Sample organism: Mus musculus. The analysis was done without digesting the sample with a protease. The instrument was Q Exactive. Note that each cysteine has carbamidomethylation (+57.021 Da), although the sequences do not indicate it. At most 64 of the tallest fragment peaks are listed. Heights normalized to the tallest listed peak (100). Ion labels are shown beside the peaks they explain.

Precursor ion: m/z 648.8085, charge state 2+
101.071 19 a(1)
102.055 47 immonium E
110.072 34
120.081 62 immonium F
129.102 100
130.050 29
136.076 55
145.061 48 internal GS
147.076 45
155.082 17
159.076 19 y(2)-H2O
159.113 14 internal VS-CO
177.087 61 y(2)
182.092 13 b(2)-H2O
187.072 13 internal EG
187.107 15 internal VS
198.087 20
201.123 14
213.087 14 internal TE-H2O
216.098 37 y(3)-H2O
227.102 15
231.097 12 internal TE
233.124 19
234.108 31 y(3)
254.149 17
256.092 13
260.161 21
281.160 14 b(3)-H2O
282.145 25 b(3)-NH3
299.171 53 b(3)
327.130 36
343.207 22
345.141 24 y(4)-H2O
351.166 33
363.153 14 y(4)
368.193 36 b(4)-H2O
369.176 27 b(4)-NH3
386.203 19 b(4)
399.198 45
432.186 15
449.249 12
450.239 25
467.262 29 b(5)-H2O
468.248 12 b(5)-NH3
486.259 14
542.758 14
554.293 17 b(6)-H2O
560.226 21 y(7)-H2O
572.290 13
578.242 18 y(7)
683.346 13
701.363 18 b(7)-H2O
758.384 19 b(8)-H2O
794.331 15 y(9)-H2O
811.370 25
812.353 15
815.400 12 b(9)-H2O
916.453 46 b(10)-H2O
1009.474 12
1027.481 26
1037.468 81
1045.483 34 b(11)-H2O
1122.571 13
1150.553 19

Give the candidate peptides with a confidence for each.
QAVSVSFGGTEGSA [99%]

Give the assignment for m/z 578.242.
The ion observed at m/z 578.242 is y(7). It represents the last 7 residues (GGTEGSA), charge 1+.

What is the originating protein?
Alpha-defensin 29 (Defa29, P17533), residues 40 to 53 (shared; other genes: 3).